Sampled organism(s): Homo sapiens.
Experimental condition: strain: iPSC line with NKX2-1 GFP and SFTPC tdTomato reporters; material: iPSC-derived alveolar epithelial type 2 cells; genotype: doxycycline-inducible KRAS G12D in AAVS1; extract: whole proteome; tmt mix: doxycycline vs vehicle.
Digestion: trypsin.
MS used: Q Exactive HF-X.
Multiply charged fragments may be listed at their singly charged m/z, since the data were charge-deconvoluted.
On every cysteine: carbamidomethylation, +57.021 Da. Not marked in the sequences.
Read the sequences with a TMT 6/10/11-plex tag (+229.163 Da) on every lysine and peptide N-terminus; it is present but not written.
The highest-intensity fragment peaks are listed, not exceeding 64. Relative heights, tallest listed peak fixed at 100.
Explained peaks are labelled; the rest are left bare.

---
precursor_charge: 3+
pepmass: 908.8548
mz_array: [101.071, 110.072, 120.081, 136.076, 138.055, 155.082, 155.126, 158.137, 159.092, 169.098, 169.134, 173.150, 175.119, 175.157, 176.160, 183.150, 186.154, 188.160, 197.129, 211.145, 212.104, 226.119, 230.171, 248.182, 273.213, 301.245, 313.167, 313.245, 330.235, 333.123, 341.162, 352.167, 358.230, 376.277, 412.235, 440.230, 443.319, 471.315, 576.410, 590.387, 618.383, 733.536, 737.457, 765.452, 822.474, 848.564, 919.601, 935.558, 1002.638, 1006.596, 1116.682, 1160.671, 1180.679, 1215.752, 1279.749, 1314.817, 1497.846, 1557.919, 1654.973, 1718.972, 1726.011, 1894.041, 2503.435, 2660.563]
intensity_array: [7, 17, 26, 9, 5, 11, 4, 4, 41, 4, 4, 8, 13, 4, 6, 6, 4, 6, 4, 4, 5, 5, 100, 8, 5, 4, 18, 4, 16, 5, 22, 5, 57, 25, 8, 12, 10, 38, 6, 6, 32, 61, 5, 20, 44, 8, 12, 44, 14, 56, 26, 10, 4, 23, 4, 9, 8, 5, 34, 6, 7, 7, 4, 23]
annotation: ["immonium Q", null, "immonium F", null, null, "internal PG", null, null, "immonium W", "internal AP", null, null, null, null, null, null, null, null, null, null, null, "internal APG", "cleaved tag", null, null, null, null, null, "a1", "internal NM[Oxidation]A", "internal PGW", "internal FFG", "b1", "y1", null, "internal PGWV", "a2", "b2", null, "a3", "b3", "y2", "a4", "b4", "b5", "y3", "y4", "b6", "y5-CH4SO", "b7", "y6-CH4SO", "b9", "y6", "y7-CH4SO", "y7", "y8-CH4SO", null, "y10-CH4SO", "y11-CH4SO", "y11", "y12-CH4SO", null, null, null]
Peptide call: QIFFGLAPGWVVNM[Oxidation]ADKK
Probability correct: 99%
Calculated mass: 2723.5442 Da | Precursor mass error: -0.6 ppm | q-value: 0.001 | Source protein: Large ribosomal subunit protein uL15m (MRPL15, Q9P015) | Precursor neutral mass: 2723.543 Da